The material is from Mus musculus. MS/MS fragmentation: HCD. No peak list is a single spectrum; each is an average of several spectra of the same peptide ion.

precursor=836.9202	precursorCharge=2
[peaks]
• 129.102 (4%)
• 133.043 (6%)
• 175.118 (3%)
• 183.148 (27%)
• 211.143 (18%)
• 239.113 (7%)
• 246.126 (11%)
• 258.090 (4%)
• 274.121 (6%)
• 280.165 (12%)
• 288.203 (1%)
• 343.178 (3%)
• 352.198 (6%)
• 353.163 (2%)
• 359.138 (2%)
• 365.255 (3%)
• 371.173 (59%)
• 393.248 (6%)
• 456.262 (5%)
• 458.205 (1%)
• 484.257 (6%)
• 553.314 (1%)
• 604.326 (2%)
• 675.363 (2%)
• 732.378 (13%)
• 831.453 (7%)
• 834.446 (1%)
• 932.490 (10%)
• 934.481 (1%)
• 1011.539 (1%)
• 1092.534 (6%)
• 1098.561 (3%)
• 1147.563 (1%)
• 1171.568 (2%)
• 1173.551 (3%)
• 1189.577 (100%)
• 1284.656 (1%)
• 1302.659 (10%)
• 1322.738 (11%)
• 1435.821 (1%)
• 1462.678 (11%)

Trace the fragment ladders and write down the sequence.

The precursor at m/z 836.9202, charge 2+, has a neutral mass of 1671.826 Da.

Series: y; read from: C-terminus; start: water plus a proton (19.018):
y1 175.118: +156.100 = R
y2 288.203: +113.085 = L/I
y? 604.326: +316.123 = a gap, not read here
y? 675.363: +71.037 = A
y? 732.378: +57.015 = G
y? 831.453: +99.075 = V
y? 932.490: +101.037 = T
y? 1092.534: +160.044 = perhaps C + G (order unknown)
y? 1189.577: +97.043 = P
y? 1302.659: +113.082 = L/I
y? 1462.678: +160.019 = perhaps C + G (order unknown)
MH+ minus the last y ion: 210.16 = perhaps L/I + P (order unknown)

The b series goes from the N-terminus, and its starting value is a proton (1.007):
b2 211.143: +210.136 = perhaps L/I + P (order unknown)
b? 371.173: +160.030 = perhaps C + G (order unknown)
b? 484.257: +113.084 = L/I

The steps fix (210.136 Da)(160.030 Da)LP(160.044 Da)TVGA(316.123 Da)LR, where a mass stands for residues that they leave open. Mass does not tell L from I, so L stands for either.

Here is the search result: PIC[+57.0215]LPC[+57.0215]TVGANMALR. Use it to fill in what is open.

Gap 210.136 -> PI (210.137)
Gap 160.030 -> C[+57.0215] (160.031)
Gap 160.044 -> C[+57.0215] (160.031)
Gap 316.123 -> NMA (316.121)
Calculated mass 1671.826 Da; observed 1671.826 Da.

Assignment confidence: confident, 99%
What each peak is:
mz,ion
1189.577,y11
371.173,b3
183.148,a2
211.143,b2
732.378,y7
1462.678,y13
246.126,int. IC[+57.0215]-CO
1302.659,y12
932.490,y9
831.453,y8
133.043,immonium C(cam)
484.257,b4
1092.534,y10
274.121,int. IC[+57.0215]
456.262,a4
258.090,int. PC[+57.0215]
343.178,a3
175.118,y1
353.163,b3-H2O
359.138,int. PC[+57.0215]T
604.326,y5
1171.568,y11-H2O
675.363,y6
458.205,int. PC[+57.0215]TV
1284.656,y12-H2O
288.203,y2